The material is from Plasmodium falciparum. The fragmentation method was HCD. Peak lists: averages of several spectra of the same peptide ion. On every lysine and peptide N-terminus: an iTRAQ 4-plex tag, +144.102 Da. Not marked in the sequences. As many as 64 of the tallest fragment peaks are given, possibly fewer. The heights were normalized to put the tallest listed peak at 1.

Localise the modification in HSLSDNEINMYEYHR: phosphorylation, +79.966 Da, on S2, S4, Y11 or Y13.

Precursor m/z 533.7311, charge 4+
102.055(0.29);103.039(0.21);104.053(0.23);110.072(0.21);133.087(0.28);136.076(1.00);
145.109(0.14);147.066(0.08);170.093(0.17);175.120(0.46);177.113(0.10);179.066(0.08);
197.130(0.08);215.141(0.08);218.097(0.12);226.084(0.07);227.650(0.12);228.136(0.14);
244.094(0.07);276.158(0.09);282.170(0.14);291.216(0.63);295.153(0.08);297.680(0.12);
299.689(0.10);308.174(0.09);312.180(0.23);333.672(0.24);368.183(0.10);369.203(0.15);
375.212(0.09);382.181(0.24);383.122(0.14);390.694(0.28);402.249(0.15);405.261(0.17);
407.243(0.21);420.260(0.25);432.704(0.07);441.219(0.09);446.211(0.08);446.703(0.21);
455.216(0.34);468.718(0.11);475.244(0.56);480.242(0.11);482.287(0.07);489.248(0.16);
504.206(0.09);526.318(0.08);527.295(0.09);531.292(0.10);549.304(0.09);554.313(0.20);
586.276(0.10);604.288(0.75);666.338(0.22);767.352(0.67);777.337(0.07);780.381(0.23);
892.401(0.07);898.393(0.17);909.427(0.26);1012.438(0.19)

S4 is the site: HSLS[+79.9663]DNEINMYEYHR. Take b2 at 369.203 and b3 at 482.287: this evidence fits S4 and not S2. S4 accounts for y5 at 767.352, y6 at 898.393 and y7 at 1012.438, which Y11 cannot do. y3 at 475.244, y4 at 604.288 and y5 at 767.352 will fit S4 but will not fit Y13.

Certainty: almost certain
Matched peaks: immonium E = 102.055, immonium M = 104.053, immonium H = 110.072, immonium Y = 136.076, intact tag = 145.109, y1 = 175.120, internal NE-H2O = 226.084, internal IN = 228.136, internal NE = 244.094, b4-H3PO4 2+ = 276.158, b1 = 282.170, y2-NH3 = 295.153, y2 = 312.180, b5-H3PO4 2+ = 333.672, b2 = 369.203, b6-H3PO4 2+ = 390.694, b7-H3PO4 2+ = 455.216, y3 = 475.244, b3 = 482.287, b7 2+ = 504.206, y4-H2O = 586.276, y4 = 604.288, b5-H3PO4 = 666.338, y5 = 767.352, b6-H3PO4 = 780.381, y6 = 898.393, b7-H3PO4 = 909.427, y7 = 1012.438